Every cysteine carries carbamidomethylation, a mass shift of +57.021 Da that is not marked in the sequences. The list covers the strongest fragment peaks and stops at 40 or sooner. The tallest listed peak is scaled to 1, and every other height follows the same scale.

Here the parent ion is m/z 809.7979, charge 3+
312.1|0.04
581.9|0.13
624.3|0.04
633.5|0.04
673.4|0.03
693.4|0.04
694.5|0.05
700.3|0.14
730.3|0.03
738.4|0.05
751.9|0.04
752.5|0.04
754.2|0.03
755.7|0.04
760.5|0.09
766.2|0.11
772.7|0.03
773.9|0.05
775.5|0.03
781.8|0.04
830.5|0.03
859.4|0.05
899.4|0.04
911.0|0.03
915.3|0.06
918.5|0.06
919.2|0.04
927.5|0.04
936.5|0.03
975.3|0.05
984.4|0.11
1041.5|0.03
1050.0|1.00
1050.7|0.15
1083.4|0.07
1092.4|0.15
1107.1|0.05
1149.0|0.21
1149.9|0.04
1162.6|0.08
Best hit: DTIPTAIVVKNIPFSLEKDTLL
Match confidence: 0.90
Alternative assignments: none
Chemical formula: C112H187N25O34; Theoretical neutral mass: 2426.3672 Da; Precursor error: +1.9 ppm; Share of listed intensity explained: 66%; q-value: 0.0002; Source protein: RNA-binding post-transcriptional regulator cip1 (cip1, O42923); Protein positions: 198-219; Taxon: Schizosaccharomyces pombe; Measured neutral mass: 2426.372 Da
Labelled peaks:
y8: 918.5
y10: 1162.6
y10 2+: 581.9
y16 2+: 915.3
y19 2+: 1050.0
b12 2+: 633.5
b14 2+: 755.7
b18 2+: 984.4
b20 2+: 1092.4
b21 2+: 1149.0
b21 3+: 766.2
b3-H2O: 312.1
y19 3+ or y6-H2O: 700.3
b21-H2O 3+ or b21-NH3 3+: 760.5

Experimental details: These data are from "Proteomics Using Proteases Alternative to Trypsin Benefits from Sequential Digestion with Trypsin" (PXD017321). This sample is of Schizosaccharomyces pombe OY26 origin. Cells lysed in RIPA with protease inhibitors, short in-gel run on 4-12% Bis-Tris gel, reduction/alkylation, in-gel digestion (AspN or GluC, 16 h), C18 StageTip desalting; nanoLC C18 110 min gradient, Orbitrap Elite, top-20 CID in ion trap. Experimental condition: strain: oy26; material: whole cell lysate; extract: in-gel digest with AspN. Proteins were digested with Asp-N. The peptide ions were fragmented by CID; the mass spectrometer was LTQ Orbitrap Elite. Fragment masses are of low resolution, good to about 0.5 m/z.